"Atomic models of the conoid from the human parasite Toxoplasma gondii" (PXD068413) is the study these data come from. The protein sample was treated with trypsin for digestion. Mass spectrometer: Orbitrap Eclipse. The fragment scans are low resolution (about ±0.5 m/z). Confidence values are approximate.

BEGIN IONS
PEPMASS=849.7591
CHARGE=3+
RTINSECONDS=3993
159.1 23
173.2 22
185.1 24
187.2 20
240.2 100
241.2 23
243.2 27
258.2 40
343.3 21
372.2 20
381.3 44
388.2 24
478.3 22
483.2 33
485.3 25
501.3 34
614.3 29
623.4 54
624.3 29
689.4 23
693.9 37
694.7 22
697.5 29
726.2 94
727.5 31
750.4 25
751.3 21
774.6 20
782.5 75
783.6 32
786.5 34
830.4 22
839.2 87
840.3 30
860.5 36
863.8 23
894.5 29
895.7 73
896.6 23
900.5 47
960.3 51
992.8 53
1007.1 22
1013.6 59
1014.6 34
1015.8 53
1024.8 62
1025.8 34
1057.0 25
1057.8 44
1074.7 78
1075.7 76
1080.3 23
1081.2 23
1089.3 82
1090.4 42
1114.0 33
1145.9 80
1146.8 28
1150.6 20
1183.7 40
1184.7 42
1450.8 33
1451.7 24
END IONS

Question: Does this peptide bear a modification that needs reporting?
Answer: Yes, oxidation on M22.

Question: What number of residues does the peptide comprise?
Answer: A total of 23 residues.

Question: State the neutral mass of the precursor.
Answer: The calculation (m/z − 1.00728) × 3 returns 2546.255 Da.

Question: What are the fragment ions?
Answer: 240.2 b3-H2O, 726.2 y13^2, 839.2 y15^2, 1089.3 y19^2, 1145.9 y20^2, 782.5 y14^2, 895.7 y16^2, 1024.8 y18^2, 960.3 y17^2, 381.3 y3, 258.2 b3, 1450.8 y13, 894.5 y8, 697.5 y12^2, 1451.7 y13 13C, 159.1 b2, 1080.3 y19-H2O^2, 830.4 y15-NH3^2 or y15-H2O^2, 1150.6 y10

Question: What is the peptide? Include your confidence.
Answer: ASVLEEELLLGQDQKGNENVSM[Oxidation]K
ID confidence: near certain, 99%

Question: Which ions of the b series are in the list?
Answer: b2 and b3.

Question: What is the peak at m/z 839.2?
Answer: At m/z 839.2: y15^2, corresponding to the last 15 residues (LLGQDQKGNENVSMK), charge 2+.

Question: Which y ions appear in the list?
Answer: y3, y8, y10, y12, y13, y14, y15, y16, y17, y18, y19 and y20.